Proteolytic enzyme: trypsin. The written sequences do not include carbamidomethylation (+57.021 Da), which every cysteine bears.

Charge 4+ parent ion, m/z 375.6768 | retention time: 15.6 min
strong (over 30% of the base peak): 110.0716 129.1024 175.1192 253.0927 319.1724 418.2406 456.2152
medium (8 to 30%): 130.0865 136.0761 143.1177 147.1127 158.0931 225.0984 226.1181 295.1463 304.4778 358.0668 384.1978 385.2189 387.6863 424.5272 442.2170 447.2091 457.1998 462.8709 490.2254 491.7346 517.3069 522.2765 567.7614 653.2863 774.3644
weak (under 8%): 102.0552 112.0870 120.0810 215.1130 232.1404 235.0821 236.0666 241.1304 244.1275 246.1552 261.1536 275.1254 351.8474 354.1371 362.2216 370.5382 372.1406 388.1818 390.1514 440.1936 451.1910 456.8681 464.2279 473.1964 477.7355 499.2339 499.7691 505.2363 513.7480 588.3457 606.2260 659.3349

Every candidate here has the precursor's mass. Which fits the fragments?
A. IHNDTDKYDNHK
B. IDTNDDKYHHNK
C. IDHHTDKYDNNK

C. b and y ions matched in the spectrum: 2 for A, 4 for B and 8 for C.

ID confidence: 0.99
Peak labels: 110.0716 immonium H, 129.1024 y1-H2O, 147.1127 y1, 130.0865 y1-NH3, 136.0761 immonium Y, 653.2863 y5, 490.2254 y4, 567.7614 y9(2+), 462.8709 y11(3+), 424.5272 y10(3+), 390.1514 int. DHH, 499.2339 y8(2+), 244.1275 y2-NH3, 473.1964 y4-NH3, 440.1936 y7-NH3(2+), 261.1536 y2, 354.1371 int. HTD
Likely co-fragmented peptide: RVEHHDHAVVSGR (4+, m/z 375.44): 175.1192 y1, 232.1404 y2, 319.1724 y3, 385.2189 b3, 418.2406 y4, 517.3069 y5, 522.2765 b4, 588.3457 y6, 659.3349 b5, 774.3644 b6